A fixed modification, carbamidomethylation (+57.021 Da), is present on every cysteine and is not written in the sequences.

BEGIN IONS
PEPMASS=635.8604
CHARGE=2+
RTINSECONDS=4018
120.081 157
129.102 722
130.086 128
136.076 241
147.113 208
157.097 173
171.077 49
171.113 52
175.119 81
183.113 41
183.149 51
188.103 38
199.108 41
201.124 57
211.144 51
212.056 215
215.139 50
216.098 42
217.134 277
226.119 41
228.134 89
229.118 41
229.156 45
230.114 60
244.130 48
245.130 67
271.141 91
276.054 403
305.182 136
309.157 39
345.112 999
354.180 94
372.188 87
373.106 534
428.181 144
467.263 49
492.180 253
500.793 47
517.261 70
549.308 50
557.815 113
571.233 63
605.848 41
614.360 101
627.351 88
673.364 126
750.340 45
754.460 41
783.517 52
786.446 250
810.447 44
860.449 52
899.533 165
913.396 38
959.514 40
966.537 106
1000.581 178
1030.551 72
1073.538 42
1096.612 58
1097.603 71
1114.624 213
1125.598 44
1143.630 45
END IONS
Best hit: [Carbamyl]-INTLIRPDGTK
Confidence: 85%
Mods: carbamylation on the N-terminus; Formula: C54H95N17O18; Theoretical neutral mass: 1269.7041 Da; Share of listed intensity explained: 41%; Cleavages seen: 8 of 10; Precursor neutral mass: 1269.706 Da
Peak assignments: 129.102 (a1+) | 130.086 (y1-NH3+) | 147.113 (y1+) | 157.097 (b1+) | 188.103 (int. NT-CO) | 215.139 (int. TL) | 216.098 (int. NT) | 271.141 (b2+) | 305.182 (y3+) | 354.180 (b3-H2O+) | 372.188 (b3+) | 467.263 (b4-H2O+) | 500.793 (y9++) | 517.261 (y5+) | 557.815 (y10++) | 627.351 (precursor-NH3++) | 673.364 (y6+) | 754.460 (b6+) | 786.446 (y7+) | 899.533 (y8+) | 966.537 (b8+) | 1000.581 (y9+) | 1096.612 (y10-H2O+) | 1097.603 (y10-NH3+) | 1114.624 (y10+)

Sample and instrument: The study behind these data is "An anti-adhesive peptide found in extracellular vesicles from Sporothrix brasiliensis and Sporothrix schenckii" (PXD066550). Derived from Sporothrix sp. The digest was prepared with trypsin. Tandem mass spectra were obtained on Orbitrap Exploris 480 by means of HCD fragmentation.